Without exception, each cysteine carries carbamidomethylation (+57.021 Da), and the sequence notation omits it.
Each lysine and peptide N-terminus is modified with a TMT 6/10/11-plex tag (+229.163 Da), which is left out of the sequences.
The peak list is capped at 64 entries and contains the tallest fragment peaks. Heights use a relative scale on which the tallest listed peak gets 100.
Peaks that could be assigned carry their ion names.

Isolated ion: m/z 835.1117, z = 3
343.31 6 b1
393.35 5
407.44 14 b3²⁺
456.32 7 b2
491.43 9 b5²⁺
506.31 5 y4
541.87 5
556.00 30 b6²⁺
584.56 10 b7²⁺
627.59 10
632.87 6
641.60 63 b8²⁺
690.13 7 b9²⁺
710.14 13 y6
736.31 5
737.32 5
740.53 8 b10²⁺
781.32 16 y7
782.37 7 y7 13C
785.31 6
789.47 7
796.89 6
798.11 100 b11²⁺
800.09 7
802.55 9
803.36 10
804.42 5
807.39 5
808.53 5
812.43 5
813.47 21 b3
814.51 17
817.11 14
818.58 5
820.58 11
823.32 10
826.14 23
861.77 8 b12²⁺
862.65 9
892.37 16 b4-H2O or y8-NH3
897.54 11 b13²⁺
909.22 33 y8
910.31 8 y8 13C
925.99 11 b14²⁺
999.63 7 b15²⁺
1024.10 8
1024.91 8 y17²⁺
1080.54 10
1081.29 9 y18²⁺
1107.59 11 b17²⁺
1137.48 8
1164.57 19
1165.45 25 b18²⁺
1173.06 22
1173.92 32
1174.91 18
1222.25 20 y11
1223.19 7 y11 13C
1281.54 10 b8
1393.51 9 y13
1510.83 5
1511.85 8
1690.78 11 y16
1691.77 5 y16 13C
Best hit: ILKPAEGNPTDQAGFSEDR
Probability: 99%
PTMs: only the fixed ones | Theoretical neutral mass: 2502.3120 Da | Precursor mass error: +0.5 ppm | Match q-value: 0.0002 | Protein: Ankyrin repeat and LEM domain-containing protein 2 (ANKLE2, Q86XL3) | Taxon: Homo sapiens | Neutral mass: 2502.313 Da | Residues the ladder does not order: P4-A5, S16-E17

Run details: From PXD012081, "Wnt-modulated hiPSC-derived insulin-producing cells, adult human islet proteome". Sample species: Homo sapiens. Conditions of this sample: run type: fraction series; material: hiPSC-derived pancreatic endocrine cells and adult pancreatic islets (mixed in TMT pool); extract: basic pH reversed-phase peptide fraction. The protein sample was treated with trypsin for digestion. Acquisition: CID on Orbitrap Fusion. Low-resolution MS/MS; allow 0.5 m/z on fragment masses.